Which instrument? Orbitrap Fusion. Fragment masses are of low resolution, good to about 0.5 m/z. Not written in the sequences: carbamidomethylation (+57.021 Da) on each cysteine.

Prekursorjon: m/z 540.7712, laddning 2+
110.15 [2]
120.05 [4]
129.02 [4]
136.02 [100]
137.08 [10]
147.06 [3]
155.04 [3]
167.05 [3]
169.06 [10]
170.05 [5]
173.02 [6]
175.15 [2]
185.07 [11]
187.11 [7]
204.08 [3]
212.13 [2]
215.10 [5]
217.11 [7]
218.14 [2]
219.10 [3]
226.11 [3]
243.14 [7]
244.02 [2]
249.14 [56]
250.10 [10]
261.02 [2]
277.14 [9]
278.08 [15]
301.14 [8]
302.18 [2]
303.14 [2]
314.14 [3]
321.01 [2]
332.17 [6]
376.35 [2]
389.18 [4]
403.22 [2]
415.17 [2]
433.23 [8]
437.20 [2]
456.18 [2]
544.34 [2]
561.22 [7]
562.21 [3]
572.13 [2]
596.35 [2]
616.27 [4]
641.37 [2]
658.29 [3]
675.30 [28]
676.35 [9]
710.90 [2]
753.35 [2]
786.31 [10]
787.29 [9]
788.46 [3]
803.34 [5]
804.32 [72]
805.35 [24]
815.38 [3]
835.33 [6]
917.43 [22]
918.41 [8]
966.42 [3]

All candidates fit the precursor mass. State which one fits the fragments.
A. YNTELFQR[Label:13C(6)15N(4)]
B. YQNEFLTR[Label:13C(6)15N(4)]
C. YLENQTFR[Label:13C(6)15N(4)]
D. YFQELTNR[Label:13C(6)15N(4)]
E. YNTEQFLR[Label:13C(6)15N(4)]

C, peptide YLENQTFR[Label:13C(6)15N(4)]. How many b and y ions match? 4 for A, 3 for B, 8 for C, 2 for D and 4 for E.

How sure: 0.99
Ion assignments:
- 185.07: y1+
- 332.17: y2+
- 433.23: y3+
- 561.22: y4+
- 675.30: y5+
- 804.32: y6+
- 917.43: y7+
- 277.14: b2+
- 167.05: y1-H2O+
- 314.14: y2-H2O+
- 415.17: y3-H2O+
- 544.34: y4-NH3+
- 658.29: y5-NH3+
- 786.31: y6-H2O+
- 249.14: a2+
- 120.05: F immonium
- 562.21: y4+ M+1
- 676.35: y5+ M+1
- 805.35: y6+ M+1
- 918.41: y7+ M+1